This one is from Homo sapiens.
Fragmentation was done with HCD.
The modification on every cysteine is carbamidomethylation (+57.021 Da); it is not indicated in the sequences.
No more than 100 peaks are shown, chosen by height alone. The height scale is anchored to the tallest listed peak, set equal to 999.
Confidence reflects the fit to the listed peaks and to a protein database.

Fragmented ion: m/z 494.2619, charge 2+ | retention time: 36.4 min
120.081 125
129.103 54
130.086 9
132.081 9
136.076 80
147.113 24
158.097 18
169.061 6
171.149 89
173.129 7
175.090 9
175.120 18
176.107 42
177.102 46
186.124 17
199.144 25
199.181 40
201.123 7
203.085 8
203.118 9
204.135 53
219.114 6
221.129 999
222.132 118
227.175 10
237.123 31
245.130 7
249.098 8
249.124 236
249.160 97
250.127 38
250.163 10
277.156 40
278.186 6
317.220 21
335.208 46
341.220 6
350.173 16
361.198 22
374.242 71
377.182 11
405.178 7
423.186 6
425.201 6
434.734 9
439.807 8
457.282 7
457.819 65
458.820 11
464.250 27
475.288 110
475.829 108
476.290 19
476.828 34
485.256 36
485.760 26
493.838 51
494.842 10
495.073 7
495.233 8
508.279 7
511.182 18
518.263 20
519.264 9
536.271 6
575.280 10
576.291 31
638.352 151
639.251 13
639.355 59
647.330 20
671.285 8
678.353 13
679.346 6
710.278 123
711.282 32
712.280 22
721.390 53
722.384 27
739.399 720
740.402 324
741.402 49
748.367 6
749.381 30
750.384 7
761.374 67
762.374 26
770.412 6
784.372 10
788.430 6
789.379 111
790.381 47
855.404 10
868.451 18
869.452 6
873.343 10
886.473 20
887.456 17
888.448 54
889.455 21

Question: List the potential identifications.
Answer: TFTYTGLGK
Assignment confidence: 99%

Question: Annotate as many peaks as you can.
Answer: 147.113 is y1+, 204.135 is y2+, 317.220 is y3+, 374.242 is y4+, 475.288 is y5+, 638.352 is y6+, 739.399 is y7+, 886.473 is y8+, 249.124 is b2+, 350.173 is b3+, 129.103 is y1-H2O+, 130.086 is y1-NH3+, 186.124 is y2-H2O+, 457.282 is y5-H2O+, 721.390 is y7-H2O+, 361.198 is y7-H2O++, 868.451 is y8-H2O+, 434.734 is y8-H2O++, 221.129 is a2+, 485.256 is prec-H2O++, 423.186 is internal-TYTG, 120.081 is imm(F), 136.076 is imm(Y), 222.132 is a2+ iso1, 250.127 is b2+ iso1, 476.290 is y5+ iso1, 485.760 is prec-H2O++ iso1, 639.355 is y6+ iso1, 740.402 is y7+ iso1, 741.402 is y7+ iso2, 869.452 is y8-H2O+ iso1

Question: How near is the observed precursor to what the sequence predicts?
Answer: Referenced to the computed m/z of 494.2609, the error is +2.0 ppm.

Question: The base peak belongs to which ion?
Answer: m/z 221.129, ion a2+, the first 2 residues (TF), charge 1+, minus CO.

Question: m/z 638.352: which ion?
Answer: m/z 638.352 is due to y6+, that is, the last 6 residues (YTGLGK), charge 1+.

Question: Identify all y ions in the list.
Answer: y1, y2, y3, y4, y5, y6, y7 and y8.